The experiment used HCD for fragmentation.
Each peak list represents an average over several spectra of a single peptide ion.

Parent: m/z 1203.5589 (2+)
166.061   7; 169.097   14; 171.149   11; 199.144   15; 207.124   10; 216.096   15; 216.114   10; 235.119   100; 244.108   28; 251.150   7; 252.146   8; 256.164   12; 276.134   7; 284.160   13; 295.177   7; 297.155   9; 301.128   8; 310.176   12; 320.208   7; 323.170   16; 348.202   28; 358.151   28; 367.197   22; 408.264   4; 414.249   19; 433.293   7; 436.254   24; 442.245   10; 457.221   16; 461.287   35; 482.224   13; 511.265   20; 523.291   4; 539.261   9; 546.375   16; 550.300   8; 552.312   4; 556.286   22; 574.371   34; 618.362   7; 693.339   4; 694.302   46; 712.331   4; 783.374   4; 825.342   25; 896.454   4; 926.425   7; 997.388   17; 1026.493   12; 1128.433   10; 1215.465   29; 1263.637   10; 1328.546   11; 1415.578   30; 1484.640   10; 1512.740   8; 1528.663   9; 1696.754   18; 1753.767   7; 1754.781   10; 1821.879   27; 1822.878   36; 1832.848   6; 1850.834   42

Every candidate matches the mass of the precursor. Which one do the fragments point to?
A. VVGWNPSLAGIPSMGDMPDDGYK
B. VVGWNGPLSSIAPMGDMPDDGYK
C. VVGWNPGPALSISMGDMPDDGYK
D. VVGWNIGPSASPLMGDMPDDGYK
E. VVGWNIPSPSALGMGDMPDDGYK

It is C, VVGWNPGPALSISMGDMPDDGYK.

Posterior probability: 99%
Ion assignments: 310.18 [y2], 367.20 [y3], 482.22 [y4], 694.30 [y6], 825.34 [y7], 997.39 [y9], 1128.43 [y10], 1215.47 [y11], 1328.55 [y12], 1415.58 [y13], 1528.66 [y14], 1696.75 [y16], 1753.77 [y17], 1850.83 [y18], 199.14 [b2], 256.16 [b3], 442.25 [b4], 556.29 [b5], 539.26 [b5-NH3], 693.34 [b7-NH3], 171.15 [a2], 414.25 [a4], 323.17 [internal-PGPA], 358.15 [internal-GWN], 436.25 [internal-PGPAL], 457.22 [internal-VGWN], 523.29 [internal-PGPALS], 1754.78 [y17+i]